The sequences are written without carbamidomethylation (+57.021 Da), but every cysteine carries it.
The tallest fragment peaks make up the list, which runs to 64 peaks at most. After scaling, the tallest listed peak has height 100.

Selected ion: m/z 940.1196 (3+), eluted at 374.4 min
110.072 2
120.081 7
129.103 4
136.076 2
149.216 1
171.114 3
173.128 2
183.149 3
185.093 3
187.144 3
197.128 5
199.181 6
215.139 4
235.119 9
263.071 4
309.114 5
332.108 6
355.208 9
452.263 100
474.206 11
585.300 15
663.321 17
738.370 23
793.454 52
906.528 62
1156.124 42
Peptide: TDDGLGSGDASFGM[Oxidation]TLEEILEVIPHAK (prob. 0.60)
Observed mass: 2817.337 Da
Identified fragments: 110.072 [imm H]; 120.081 [imm F]; 129.103 [y1-H2O]; 171.114 [GL internal]; 187.144 [TL-CO internal]; 197.128 [TL-H2O internal]; 215.139 [TL internal]; 235.119 [PH internal]; 332.108 [b3]; 355.208 [y3]; 452.263 [y4]; 793.454 [y7]

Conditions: The study covers Homo sapiens and Toxoplasma gondii RH. Sample details: strain: RH AP2XII-1 mAID / AP2XI-2 mAID; material: infected human foreskin fibroblast cells; genotype: AP2XII-1 and AP2XI-2 conditional double knockdown (auxin-inducible degron); treatment: indole-3-acetic acid (AP2 depletion); time: 48 h; medium: DMEM with 10% fetal bovine serum. The protease used was trypsin. Run on Q Exactive HF.